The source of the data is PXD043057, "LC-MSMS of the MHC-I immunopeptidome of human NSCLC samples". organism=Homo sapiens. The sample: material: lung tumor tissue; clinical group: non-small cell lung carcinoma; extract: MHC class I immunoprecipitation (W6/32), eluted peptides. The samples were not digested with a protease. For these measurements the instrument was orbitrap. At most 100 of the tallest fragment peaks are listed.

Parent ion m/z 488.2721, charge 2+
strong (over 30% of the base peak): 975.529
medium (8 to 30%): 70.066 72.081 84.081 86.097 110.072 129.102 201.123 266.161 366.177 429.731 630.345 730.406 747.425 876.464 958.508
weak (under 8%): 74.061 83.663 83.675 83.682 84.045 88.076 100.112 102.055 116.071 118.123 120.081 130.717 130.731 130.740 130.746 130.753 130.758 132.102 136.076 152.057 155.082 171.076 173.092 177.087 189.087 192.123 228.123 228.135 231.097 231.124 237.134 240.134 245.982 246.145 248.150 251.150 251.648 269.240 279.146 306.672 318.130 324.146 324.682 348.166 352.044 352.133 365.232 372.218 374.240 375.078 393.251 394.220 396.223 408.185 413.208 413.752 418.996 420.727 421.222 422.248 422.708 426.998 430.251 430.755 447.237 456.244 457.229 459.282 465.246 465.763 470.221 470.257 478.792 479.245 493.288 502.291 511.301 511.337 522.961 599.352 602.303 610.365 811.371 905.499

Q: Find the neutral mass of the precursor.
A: With 1.00728 as the proton mass, (m/z − 1.00728) × 2 = 974.530 Da.

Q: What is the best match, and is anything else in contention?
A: DIHVHKQV - very strong

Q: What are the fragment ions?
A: 246.145 y2, 374.240 y3, 511.301 y4, 610.365 y5, 747.425 y6, 430.755 y7 2+, 366.177 b3, 465.246 b4, 602.303 b5, 730.406 b6, 429.731 b7 2+, 228.135 y2-H2O, 493.288 y4-H2O, 422.248 y7-NH3 2+, 348.166 b3-H2O, 447.237 b4-H2O, 420.727 b7-H2O 2+, 421.222 b7-NH3 2+, 201.123 a2, 365.232 int(VHK), 394.220 int(HKQ), 502.291 int(HVHK), 72.081 V immonium, 84.045 Q-NH3 immonium, 84.081 K-NH3 immonium, 86.097 L/I immonium, 110.072 H immonium